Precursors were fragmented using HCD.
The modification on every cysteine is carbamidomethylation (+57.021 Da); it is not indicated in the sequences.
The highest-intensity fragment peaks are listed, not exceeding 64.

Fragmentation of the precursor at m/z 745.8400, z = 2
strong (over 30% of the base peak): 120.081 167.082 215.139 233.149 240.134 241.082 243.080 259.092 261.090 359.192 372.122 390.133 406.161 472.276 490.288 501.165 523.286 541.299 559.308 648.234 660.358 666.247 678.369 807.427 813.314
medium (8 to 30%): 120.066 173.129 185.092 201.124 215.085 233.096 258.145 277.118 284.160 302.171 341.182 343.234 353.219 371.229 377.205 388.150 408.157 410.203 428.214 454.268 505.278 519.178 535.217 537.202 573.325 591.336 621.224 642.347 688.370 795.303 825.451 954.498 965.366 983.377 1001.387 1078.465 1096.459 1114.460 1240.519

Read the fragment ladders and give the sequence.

The neutral mass calculated from the precursor m/z 745.8400 and charge 2+ is 1489.665 Da.

y ladder (C-terminus first), start = water + proton (19.018):
y1 120.066: +101.048 = T
y2 233.149: +113.083 = L/I
y4 377.205: +144.056 = a gap (could be G + S, in either order)
y5 490.288: +113.083 = L/I
y6 591.336: +101.048 = T
y7 678.369: +87.033 = S
y8 825.451: +147.082 = F
The last y ion falls 665.22 short of MH+, which corresponds to a gap of unknown composition

Series: b; read from: N-terminus; start: a proton (1.007):
b2 261.090: +260.083 = a gap (could be E + M, in either order)
b3 390.133: +129.043 = E
b4 519.178: +129.045 = E
b5 666.247: +147.069 = F
b6 813.314: +147.067 = F
b8 1001.387: +188.073 = a gap (could be G + M, or S + T, in either order)
b9 1114.460: +113.073 = L/I

What the steps support is <gap 260.083>EEFFSTL<gap 144.056>LT; they leave the rest open. Read L as L or I.

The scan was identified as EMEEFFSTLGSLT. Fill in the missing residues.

EM accounts for the 260.083 gap (calc. 260.083).
GS accounts for the 144.056 gap (calc. 144.053).
Whole peptide: calculated 1489.665 Da, measured 1489.665.

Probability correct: 0.99
Assignments: 120.066 (y1) | 120.081 (immonium F) | 173.129 (internal SL-CO) | 201.124 (internal SL) | 215.139 (y2-H2O) | 233.096 (a2) | 233.149 (y2) | 240.134 (internal LGS-H2O) | 241.082 (internal EE-H2O) | 243.080 (b2-H2O) | 258.145 (internal LGS) | 259.092 (internal EE) | 261.090 (b2) | 277.118 (internal EF) | 302.171 (y3-H2O) | 359.192 (y4-H2O) | 371.229 (internal LGSL) | 372.122 (b3-H2O) | 377.205 (y4) | 388.150 (internal EEF-H2O) | 390.133 (b3) | 406.161 (internal EEF) | 472.276 (y5-H2O) | 490.288 (y5) | 501.165 (b4-H2O) | 519.178 (b4) | 537.202 (internal MEEF) | 573.325 (y6-H2O) | 591.336 (y6) | 648.234 (b5-H2O) | 660.358 (y7-H2O) | 666.247 (b5) | 678.369 (y7) | 795.303 (b6-H2O) | 807.427 (y8-H2O) | 813.314 (b6) | 825.451 (y8) | 954.498 (y9-H2O) | 983.377 (b8-H2O) | 1001.387 (b8) | 1096.459 (b9-H2O) | 1114.460 (b9) | 1240.519 (b11-H2O)